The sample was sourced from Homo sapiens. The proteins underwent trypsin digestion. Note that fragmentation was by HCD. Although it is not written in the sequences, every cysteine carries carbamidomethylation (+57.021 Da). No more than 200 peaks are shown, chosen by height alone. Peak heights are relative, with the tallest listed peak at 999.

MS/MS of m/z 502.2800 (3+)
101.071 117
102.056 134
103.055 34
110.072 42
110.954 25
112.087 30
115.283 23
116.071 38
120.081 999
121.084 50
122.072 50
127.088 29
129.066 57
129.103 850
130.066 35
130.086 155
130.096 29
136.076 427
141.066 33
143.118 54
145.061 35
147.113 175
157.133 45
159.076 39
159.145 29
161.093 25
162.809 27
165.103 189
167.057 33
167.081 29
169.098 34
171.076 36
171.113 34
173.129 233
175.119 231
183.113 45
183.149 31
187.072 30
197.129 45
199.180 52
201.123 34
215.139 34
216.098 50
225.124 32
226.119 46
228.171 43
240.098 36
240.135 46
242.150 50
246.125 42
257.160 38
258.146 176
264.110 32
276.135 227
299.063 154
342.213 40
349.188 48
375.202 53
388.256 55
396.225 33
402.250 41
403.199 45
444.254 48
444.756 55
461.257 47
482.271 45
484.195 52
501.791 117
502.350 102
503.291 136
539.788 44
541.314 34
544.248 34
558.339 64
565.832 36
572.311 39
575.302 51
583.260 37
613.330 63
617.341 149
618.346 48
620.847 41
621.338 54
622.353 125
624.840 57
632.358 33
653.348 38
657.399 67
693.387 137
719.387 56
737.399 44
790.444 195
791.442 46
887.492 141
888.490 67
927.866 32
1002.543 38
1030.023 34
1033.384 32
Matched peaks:
ion	m/z
y_1	147.113
y_3	388.256
y_5	622.353
y_6	693.387
y_7	790.444
y_8	887.492
y_8 2+	444.254
b_2	276.135
b_3	375.202
b_5	617.341
y_1-H2O	129.103
y_1-NH3	130.086
y_2-H2O	257.160
y_2-NH3	258.146
b_6-NH3 2+	349.188
int(PAA)	240.135
int(VKN)	342.213
int(PAAY)	403.199
int(PPAAYI)	613.330
imm. Q	101.071
imm. F	120.081
imm. Y	136.076
imm. F M+1	121.084
y_8 2+ M+1	444.756
b_5 M+1	618.346
y_7 M+1	791.442
y_8 M+1	888.490
Candidates:
  FQVKNPPAAYIQK selected as M+1	0.85
Modifications: none | Calculated mass: 1502.8245 Da | Intensity explained: 54% | Protein: Formin-like protein 1 (FMNL1, O95466) | Position in protein: 74-86 | Organism: Homo sapiens